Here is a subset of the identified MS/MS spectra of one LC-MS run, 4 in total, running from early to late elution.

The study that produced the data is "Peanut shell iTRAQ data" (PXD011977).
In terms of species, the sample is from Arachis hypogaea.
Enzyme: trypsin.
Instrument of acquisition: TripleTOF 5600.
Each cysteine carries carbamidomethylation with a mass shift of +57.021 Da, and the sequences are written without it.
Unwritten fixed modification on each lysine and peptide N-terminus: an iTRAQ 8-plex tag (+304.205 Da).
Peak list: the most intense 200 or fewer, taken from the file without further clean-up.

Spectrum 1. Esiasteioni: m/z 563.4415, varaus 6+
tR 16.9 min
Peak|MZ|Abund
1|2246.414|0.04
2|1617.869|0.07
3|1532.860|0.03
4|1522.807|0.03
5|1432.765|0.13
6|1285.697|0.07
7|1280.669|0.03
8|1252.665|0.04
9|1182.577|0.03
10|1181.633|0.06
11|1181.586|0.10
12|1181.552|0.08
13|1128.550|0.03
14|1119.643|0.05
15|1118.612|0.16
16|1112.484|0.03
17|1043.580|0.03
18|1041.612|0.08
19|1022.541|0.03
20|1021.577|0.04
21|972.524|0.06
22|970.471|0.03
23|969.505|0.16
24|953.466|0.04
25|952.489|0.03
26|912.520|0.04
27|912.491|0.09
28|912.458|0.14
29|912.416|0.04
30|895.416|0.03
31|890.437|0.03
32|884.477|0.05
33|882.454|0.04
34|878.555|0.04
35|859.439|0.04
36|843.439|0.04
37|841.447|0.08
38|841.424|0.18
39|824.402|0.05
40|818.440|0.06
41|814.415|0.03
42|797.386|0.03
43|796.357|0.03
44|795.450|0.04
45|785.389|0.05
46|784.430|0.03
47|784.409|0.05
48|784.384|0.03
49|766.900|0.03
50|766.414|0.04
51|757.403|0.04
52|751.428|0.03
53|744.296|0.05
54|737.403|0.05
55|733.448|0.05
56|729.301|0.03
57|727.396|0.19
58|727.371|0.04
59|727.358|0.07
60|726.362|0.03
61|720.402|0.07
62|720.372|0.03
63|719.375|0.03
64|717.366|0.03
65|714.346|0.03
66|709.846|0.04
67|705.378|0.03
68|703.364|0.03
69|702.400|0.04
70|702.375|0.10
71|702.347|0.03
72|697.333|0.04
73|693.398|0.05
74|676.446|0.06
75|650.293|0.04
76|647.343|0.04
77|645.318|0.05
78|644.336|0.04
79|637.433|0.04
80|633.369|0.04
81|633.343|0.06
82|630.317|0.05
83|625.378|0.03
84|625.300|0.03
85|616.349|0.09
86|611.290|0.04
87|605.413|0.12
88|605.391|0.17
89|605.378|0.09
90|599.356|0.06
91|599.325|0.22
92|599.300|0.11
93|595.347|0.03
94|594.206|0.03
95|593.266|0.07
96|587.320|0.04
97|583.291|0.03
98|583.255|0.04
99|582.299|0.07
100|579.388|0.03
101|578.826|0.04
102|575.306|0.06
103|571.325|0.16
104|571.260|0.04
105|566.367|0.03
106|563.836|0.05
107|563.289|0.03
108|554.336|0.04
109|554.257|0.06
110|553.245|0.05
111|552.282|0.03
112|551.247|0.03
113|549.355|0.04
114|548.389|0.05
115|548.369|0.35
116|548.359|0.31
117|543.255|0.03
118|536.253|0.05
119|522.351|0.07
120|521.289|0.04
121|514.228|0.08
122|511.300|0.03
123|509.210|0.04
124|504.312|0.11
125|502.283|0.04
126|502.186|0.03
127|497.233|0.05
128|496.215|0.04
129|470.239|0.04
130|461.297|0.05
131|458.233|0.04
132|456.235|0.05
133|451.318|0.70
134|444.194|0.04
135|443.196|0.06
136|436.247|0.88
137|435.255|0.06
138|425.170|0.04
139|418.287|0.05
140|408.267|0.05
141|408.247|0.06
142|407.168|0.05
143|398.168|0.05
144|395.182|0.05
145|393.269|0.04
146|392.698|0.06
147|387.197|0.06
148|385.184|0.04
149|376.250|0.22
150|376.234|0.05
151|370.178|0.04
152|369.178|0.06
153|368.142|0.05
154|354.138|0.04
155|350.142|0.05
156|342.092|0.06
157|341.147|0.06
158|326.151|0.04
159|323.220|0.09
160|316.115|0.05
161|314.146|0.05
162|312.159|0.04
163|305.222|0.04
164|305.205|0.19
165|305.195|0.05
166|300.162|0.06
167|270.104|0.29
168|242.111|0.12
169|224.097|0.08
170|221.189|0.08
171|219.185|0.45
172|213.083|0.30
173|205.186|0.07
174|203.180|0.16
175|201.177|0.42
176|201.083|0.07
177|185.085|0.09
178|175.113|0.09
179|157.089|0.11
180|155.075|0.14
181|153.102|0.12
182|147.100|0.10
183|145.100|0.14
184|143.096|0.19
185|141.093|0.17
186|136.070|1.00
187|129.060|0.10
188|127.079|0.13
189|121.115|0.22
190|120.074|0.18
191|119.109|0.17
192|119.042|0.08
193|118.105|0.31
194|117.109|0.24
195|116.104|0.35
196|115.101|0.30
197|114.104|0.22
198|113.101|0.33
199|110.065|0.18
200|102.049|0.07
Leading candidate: MYQGGAGPDVGGAGAAEDDYAPSGGSGAGPK - very likely
Modifications: only the fixed ones | Error: +3.5 ppm | Organism: Arachis hypogaea | Observed mass: 3374.605 Da
Peak identities: 451.318 = y1; 548.369 = y2; 605.391 = y3; 733.448 = y5; 1021.577 = y9; 1118.612 = y10; 436.247 = b1; 599.325 = b2; 727.371 = b3; 784.409 = b4; 841.424 = b5; 912.458 = b6; 1181.552 = b9; 502.283 = y9-H2O 2+; 824.402 = b5-NH3; 895.416 = b6-NH3; 571.325 = a2; 314.146 = int QGGA; 316.115 = int AED; 341.147 = int AGPD; 369.178 = int GPDV; 497.233 = int PDVGGA; 113.101 = reporter; 114.104 = reporter; 116.104 = reporter; 117.109 = reporter; 118.105 = reporter; 119.109 = reporter; 121.115 = reporter

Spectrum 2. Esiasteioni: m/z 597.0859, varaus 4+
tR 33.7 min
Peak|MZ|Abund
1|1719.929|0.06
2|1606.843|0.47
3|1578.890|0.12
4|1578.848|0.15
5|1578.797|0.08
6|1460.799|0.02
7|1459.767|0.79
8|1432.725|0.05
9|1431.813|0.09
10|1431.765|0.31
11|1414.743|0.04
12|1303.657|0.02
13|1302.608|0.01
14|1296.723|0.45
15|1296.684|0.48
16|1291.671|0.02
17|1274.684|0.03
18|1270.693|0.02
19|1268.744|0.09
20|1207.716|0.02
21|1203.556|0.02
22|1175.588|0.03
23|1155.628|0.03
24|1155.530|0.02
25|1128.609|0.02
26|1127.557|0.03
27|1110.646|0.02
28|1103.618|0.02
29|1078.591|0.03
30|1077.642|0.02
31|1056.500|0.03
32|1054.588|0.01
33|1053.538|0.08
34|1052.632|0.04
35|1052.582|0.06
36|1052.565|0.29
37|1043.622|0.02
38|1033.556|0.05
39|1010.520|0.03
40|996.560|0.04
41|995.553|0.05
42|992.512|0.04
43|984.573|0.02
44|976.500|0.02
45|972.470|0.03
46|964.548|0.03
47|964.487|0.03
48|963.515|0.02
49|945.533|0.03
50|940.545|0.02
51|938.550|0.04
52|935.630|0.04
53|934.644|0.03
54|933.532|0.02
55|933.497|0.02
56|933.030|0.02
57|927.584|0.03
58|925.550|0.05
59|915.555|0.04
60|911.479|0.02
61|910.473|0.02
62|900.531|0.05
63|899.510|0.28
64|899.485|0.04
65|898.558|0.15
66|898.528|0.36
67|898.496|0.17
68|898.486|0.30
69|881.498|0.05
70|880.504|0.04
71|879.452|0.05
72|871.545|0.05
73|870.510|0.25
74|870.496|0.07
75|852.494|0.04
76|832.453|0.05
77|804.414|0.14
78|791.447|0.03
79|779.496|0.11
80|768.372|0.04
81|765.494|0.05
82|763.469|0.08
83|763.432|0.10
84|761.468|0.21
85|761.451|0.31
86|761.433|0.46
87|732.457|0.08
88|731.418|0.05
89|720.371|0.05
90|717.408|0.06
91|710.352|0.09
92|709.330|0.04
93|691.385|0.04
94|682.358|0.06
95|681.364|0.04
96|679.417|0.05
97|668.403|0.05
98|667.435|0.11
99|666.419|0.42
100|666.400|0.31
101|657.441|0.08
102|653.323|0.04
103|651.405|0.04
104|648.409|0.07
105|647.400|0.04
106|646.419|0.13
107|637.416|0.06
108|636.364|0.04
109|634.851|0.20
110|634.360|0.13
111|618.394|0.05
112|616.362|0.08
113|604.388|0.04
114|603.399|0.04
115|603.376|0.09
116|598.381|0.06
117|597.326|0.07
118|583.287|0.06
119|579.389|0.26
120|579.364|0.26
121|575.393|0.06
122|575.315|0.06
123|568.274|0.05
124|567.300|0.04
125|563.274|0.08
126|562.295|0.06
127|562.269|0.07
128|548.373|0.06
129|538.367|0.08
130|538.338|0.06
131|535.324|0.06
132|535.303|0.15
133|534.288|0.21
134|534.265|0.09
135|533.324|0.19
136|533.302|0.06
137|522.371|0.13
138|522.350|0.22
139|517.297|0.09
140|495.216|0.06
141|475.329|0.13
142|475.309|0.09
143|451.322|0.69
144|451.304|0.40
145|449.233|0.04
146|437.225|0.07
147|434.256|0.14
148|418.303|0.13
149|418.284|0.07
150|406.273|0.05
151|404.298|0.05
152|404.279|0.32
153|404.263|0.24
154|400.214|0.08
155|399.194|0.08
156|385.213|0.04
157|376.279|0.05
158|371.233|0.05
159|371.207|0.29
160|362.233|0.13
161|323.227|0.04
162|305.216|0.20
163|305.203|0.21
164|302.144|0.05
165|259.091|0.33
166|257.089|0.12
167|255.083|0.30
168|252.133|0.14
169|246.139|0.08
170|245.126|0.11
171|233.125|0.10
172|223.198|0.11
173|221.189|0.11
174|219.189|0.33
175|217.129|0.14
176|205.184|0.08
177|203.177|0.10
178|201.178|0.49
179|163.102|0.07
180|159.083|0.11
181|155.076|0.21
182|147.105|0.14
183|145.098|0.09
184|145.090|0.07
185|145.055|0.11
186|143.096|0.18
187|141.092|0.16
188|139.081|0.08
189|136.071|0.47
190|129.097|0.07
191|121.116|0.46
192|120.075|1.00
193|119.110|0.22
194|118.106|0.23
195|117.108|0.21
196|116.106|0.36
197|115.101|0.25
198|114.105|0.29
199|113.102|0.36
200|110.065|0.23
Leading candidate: VELDHPGPFYFISGAK - near certain
Modifications: only the fixed ones | Error: +6.5 ppm | Observed mass: 2384.314 Da
Peak identities: 451.322 = y1; 522.350 = y2; 579.389 = y3; 666.400 = y4; 779.496 = y5; 404.279 = b1; 533.324 = b2; 646.419 = b3; 761.433 = b4; 898.496 = b5; 995.553 = b6; 1052.565 = b7; 575.315 = b8 2+; 1296.684 = b9; 1459.767 = b10; 1606.843 = b11; 1719.929 = b12; 648.409 = y4-H2O; 761.468 = y5-H2O; 804.414 = y12-NH3 2+; 870.496 = a5; 1431.765 = a10; 252.133 = int PGP; 562.269 = int PGPFY; 113.102 = reporter; 114.105 = reporter; 115.101 = reporter; 116.106 = reporter; 117.108 = reporter; 118.106 = reporter; 119.110 = reporter; 121.116 = reporter; 996.560 = b6 M+1

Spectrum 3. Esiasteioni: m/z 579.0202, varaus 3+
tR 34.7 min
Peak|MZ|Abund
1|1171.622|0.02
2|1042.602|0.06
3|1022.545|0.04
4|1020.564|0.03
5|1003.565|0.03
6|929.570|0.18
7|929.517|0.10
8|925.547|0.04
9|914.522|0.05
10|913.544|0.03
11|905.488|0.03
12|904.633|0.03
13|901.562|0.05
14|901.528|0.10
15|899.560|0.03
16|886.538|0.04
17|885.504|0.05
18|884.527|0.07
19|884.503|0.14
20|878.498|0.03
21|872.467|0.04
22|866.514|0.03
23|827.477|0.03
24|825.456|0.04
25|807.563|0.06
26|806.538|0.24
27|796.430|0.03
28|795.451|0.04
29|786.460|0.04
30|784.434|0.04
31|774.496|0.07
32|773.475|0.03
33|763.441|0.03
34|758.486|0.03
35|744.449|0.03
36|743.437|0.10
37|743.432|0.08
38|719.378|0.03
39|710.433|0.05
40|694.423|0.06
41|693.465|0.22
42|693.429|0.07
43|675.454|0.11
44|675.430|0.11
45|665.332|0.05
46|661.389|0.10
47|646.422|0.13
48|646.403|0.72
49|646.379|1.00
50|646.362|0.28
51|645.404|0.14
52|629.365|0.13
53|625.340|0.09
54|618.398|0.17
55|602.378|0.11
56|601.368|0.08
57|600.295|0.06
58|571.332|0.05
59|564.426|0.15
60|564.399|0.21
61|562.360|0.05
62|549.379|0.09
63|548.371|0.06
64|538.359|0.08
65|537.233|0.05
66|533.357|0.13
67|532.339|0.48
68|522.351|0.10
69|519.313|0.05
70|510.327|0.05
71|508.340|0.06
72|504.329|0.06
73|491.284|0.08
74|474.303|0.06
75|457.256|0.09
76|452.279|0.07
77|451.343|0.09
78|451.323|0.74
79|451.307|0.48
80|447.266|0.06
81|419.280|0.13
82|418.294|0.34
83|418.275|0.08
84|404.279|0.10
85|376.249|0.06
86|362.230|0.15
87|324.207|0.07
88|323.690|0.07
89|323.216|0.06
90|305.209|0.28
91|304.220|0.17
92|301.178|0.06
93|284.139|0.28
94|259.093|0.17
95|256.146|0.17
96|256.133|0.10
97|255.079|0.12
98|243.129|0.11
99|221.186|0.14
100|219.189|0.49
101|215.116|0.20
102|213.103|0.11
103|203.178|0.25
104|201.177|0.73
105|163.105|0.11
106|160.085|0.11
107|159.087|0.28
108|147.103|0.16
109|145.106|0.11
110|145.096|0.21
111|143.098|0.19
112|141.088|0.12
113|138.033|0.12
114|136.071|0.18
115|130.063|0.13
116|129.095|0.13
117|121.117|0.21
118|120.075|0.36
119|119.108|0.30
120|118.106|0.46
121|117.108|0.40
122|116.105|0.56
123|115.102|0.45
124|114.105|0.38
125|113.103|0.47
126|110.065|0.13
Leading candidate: LNNPWLELK - near certain
Modifications: only the fixed ones | Error: +5.6 ppm | Observed mass: 1734.039 Da
Peak identities: 451.323 = y1; 564.399 = y2; 806.538 = y4; 418.294 = b1; 532.339 = b2; 646.379 = b3; 743.437 = b4; 929.517 = b5; 1042.602 = b6; 1171.622 = b7; 675.430 = y3-H2O; 629.365 = b3-NH3; 618.398 = a3; 113.103 = reporter; 114.105 = reporter; 115.102 = reporter; 116.105 = reporter; 117.108 = reporter; 118.106 = reporter; 119.108 = reporter; 121.117 = reporter

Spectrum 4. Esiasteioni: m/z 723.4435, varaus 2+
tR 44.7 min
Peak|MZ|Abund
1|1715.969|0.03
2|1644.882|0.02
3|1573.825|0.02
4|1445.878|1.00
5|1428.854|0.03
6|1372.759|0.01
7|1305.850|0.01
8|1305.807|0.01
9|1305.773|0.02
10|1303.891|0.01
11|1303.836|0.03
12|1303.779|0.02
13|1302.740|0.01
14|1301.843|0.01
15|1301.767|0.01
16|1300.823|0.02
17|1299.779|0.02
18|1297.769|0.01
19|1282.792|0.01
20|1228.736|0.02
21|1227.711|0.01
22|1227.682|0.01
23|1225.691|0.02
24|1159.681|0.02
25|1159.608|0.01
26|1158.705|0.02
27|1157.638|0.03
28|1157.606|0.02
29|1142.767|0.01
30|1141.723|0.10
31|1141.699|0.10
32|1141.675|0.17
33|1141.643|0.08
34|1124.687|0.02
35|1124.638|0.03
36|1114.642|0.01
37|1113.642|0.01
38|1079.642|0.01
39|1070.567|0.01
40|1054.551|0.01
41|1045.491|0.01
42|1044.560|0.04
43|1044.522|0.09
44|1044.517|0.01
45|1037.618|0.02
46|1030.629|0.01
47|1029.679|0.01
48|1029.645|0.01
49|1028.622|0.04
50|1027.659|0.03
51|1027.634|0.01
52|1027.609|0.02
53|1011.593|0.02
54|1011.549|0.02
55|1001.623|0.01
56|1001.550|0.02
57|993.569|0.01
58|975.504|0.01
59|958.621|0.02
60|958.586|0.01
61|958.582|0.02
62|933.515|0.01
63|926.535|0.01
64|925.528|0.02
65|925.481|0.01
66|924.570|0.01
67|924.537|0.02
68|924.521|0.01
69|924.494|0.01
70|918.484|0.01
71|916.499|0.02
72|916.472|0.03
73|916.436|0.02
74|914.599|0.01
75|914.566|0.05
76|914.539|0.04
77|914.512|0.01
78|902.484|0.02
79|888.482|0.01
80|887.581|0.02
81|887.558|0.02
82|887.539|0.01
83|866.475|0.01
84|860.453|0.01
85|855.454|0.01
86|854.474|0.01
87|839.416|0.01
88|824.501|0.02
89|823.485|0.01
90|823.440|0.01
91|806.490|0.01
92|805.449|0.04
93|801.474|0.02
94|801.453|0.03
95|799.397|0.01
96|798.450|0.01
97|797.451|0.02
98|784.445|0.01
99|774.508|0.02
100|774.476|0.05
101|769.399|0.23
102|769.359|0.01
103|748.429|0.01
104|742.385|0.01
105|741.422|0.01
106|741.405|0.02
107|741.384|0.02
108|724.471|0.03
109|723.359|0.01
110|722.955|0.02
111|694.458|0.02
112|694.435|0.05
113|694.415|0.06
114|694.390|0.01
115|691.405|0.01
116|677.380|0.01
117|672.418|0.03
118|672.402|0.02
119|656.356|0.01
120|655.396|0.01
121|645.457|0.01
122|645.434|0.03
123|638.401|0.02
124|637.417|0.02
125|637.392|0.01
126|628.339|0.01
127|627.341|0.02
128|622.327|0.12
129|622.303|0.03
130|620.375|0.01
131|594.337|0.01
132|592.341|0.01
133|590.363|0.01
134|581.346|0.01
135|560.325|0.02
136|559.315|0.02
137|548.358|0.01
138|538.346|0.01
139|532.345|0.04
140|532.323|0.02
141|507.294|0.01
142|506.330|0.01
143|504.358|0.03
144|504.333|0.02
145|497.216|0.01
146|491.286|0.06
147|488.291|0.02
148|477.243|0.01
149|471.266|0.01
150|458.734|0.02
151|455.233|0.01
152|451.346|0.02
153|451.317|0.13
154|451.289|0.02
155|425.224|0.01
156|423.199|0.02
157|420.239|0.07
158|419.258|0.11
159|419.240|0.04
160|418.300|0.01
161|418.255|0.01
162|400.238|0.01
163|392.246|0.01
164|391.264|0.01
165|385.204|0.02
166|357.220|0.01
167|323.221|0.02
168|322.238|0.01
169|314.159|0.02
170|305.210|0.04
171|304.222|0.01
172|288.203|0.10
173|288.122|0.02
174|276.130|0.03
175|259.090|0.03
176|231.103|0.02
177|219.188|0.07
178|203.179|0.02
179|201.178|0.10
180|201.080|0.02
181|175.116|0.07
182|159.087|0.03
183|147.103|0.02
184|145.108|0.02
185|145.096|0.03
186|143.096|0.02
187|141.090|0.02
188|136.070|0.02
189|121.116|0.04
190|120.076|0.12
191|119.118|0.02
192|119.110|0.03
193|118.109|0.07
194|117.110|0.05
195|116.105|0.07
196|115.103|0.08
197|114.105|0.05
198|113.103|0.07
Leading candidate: NILELAAELR - very likely
Modifications: only the fixed ones | Error: +11.6 ppm | Observed mass: 1444.872 Da
Peak identities: 175.116 = y1; 288.203 = y2; 488.291 = y4; 559.315 = y5; 672.402 = y6; 801.453 = y7; 914.539 = y8; 1027.609 = y9; 419.258 = b1; 532.345 = b2; 645.434 = b3; 774.476 = b4; 887.558 = b5; 958.582 = b6; 1029.645 = b7; 471.266 = y4-NH3; 1141.643 = b8-NH3; 391.264 = a1; 504.358 = a2; 1445.878 = precursor; 113.103 = reporter; 114.105 = reporter; 115.103 = reporter; 116.105 = reporter; 117.110 = reporter; 118.109 = reporter; 119.110 = reporter; 119.118 = reporter; 121.116 = reporter